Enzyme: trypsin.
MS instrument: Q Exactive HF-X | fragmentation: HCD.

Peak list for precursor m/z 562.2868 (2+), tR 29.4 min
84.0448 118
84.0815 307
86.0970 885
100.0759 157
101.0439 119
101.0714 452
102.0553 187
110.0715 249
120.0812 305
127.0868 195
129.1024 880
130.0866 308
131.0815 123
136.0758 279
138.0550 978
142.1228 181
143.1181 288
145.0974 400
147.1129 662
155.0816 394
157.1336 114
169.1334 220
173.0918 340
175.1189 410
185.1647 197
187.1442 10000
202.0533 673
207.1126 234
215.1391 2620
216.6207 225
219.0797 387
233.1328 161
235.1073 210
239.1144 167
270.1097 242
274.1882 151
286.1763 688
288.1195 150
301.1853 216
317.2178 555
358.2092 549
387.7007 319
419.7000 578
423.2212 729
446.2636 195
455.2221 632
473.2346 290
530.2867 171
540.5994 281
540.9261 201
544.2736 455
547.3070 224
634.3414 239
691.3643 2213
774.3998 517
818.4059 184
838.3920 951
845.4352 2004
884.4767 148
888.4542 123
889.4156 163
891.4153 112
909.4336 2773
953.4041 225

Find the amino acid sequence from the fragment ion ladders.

In neutral form, the 2+ precursor at m/z 562.2868 has a mass of 1122.559 Da.

y series from the C-terminal end, starting value H2O + H+ (19.018):
y1 147.1129: +128.0951 = K
y3 317.2178: +170.1049 = tentatively A + V, or G + L/I, order unknown
y4 446.2636: +129.0458 = E
y5 547.3070: +101.0434 = T
y6 634.3414: +87.0344 = S
y7 691.3643: +57.0229 = G
y8 838.3920: +147.0277 = M(+15.99)
y9 909.4336: +71.0416 = A
Final y -> MH+: 214.13 = tentatively L/I + T, order unknown

Here is the b series, read from the N-terminus and starting from a proton (1.007):
b2 215.1391: +214.1318 = tentatively L/I + T, order unknown
b3 286.1763: +71.0372 = A

So far the sequence reads <214.1318>AM[Oxidation]GSTE<170.1049>K, with masses in place of the unread parts.

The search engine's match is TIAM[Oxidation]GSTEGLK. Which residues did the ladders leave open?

214.1318 = TI (calculated 214.132)
170.1049 = GL (calculated 170.106)
The peptide's calculated mass is 1122.559 Da.

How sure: almost certain, 99%
Peak assignments: 84.0448 [imm E-H2O]; 84.0815 [imm K-NH3]; 86.0970 [imm L/I]; 102.0553 [imm E]; 129.1024 [y1-H2O+]; 130.0866 [y1-NH3+]; 147.1129 [y1+]; 187.1442 [a2+]; 215.1391 [b2+]; 219.0797 [int(AM[Oxidation])]; 270.1097 [int(TEG-H2O)]; 286.1763 [b3+]; 288.1195 [int(TEG)]; 317.2178 [y3+]; 387.7007 [y8-CH4SO++]; 419.7000 [y8++]; 423.2212 [y9-CH4SO++]; 446.2636 [y4+]; 455.2221 [y9++]; 530.2867 [y5-NH3+]; 547.3070 [y5+]; 634.3414 [y6+]; 691.3643 [y7+]; 774.3998 [y8-CH4SO+]; 838.3920 [y8+]; 845.4352 [y9-CH4SO+]; 891.4153 [y9-H2O+]; 909.4336 [y9+]